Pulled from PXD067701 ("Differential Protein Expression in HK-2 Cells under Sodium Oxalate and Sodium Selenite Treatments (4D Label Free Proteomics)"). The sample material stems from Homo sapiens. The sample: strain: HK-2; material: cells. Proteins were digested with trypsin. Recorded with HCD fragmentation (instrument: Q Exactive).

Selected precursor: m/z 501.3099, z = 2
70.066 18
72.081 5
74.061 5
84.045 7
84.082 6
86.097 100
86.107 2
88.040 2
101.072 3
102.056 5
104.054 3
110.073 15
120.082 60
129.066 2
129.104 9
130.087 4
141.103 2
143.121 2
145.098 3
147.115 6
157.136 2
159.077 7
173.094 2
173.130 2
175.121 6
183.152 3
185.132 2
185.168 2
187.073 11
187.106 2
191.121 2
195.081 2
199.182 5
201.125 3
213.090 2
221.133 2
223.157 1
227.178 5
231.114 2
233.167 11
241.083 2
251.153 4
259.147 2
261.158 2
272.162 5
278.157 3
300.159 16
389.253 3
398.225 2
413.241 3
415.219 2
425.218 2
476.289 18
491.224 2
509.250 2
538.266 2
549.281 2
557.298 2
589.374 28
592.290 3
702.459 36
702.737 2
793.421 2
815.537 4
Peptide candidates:
1) DAILLSLTR	99%
Modified residues: none | Formula: C44H80N12O14 | Calculated mass: 1000.5917 Da | Mass error: +13.5 ppm | Matched intensity: 55% | Backbone bonds with an ion: 6 of 8 | Protein match: Protein O-glucosyltransferase 2 (POGLUT2, Q6UW63) | Taxon: Homo sapiens | Precursor neutral mass: 1000.605 Da | Termini: one end was not made by the enzyme | Stretches of unproven order: D1-A2, L7-T8
Peaks accounted for:
70.066 18 none
72.081 5 none
74.061 5 immonium T
84.045 7 none
84.082 6 none
86.097 100 immonium L/I
86.107 2 none
88.040 2 a1
101.072 3 none
102.056 5 none
104.054 3 none
110.073 15 none
120.082 60 none
129.066 2 none
129.104 9 none
130.087 4 none
141.103 2 none
143.121 2 none
145.098 3 none
147.115 6 none
157.136 2 internal AI-CO
159.077 7 a2
173.094 2 none
173.130 2 internal LS-CO
175.121 6 y1
183.152 3 none
185.132 2 internal AI
185.168 2 none
187.073 11 b2
187.106 2 none
191.121 2 none
195.081 2 none
199.182 5 internal IL-CO
201.125 3 internal LS
213.090 2 none
221.133 2 none
223.157 1 none
227.178 5 internal IL
231.114 2 none
233.167 11 none
241.083 2 none
251.153 4 none
259.147 2 y2-NH3
261.158 2 none
272.162 5 a3
278.157 3 none
300.159 16 b3
389.253 3 y3
398.225 2 none
413.241 3 b4
415.219 2 none
425.218 2 none
476.289 18 y4
491.224 2 none
509.250 2 none
538.266 2 none
549.281 2 none
557.298 2 none
589.374 28 y5
592.290 3 none
702.459 36 y6
702.737 2 none
793.421 2 none
815.537 4 y7